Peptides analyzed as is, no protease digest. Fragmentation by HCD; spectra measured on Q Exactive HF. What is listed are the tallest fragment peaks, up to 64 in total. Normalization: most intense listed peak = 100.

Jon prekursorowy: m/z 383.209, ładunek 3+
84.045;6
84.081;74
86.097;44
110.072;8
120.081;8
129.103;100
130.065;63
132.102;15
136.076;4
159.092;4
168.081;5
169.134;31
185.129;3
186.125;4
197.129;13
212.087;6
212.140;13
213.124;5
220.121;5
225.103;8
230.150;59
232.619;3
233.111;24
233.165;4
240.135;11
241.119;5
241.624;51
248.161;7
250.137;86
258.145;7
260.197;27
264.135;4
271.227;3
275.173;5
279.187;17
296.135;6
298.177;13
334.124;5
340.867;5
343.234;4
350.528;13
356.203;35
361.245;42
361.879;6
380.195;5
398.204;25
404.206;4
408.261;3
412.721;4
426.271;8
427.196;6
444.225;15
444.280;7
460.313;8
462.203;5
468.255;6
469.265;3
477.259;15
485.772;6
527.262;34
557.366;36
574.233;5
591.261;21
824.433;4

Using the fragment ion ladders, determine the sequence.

A precursor at m/z 383.209 with charge 3+ means a neutral mass of 1146.605 Da.

y series | from C-terminus | start H2O + H+ (19.018):
y1 132.102: +113.084 = L/I
y2 260.197: +128.095 = K
y3 361.245: +101.048 = T
y4 460.313: +99.068 = V
y5 557.366: +97.053 = P
From the last y ion up to MH+: 590.25 = a gap (residues unknown)

b ions in order from the N-terminus, measured from a proton (1.007):
b2 258.145: +257.138 = a gap that may be E + K, or R + T (this step gives no order)
b3 444.225: +186.080 = W
b4 591.261: +147.036 = M(+15.99)

The steps fix [257.138 Da]WM(ox)PVTKL, where a mass stands for residues that they leave open. Each L may be isoleucine.

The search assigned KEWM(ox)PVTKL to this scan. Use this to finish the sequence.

- KE: calculated 257.138, observed 257.138
Whole peptide: calculated 1146.611 Da, measured 1146.605.

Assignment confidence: probable, 90%
Peak identities: 84.08 = imm(K-NH3); 230.15 = a2+; 86.10 = imm(L/I); 361.25 = y3+; 557.37 = y5+; 527.26 = b4-CH4SO+; 260.20 = y2+; 591.26 = b4+; 279.19 = y5++; 132.10 = y1+; 444.23 = b3+; 298.18 = internal PVT; 240.14 = b2-H2O+; 460.31 = y4+; 426.27 = internal PVTK; 258.15 = b2+; 361.88 = p-CH4SO+++; 84.05 = imm(E-H2O); 296.14 = b4++; 427.20 = b3-NH3+; 241.12 = b2-NH3+; 574.23 = b4-NH3+; 343.23 = y3-H2O+; 159.09 = imm(W); 824.43 = b7-CH4SO+